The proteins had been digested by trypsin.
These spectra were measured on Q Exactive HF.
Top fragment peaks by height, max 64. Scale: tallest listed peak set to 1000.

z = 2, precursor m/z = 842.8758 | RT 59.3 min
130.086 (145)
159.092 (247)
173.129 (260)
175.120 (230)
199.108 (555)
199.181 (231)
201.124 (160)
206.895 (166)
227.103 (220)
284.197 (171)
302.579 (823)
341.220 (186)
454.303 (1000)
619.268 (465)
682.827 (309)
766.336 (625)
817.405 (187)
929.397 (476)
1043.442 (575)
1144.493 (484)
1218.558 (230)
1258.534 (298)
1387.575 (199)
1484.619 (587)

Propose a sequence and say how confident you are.
SLPENTNYFGEEER - firm, 99%

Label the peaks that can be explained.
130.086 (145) [unknown]
159.092 (247) [unknown]
173.129 (260) [a2]
175.120 (230) [y1]
199.108 (555) [internal PE-CO]
199.181 (231) [unknown]
201.124 (160) [b2]
206.895 (166) [unknown]
227.103 (220) [internal PE]
284.197 (171) [unknown]
302.579 (823) [unknown]
341.220 (186) [unknown]
454.303 (1000) [unknown]
619.268 (465) [y5]
682.827 (309) [unknown]
766.336 (625) [y6]
817.405 (187) [unknown]
929.397 (476) [y7]
1043.442 (575) [y8]
1144.493 (484) [y9]
1218.558 (230) [unknown]
1258.534 (298) [y10]
1387.575 (199) [y11]
1484.619 (587) [y12]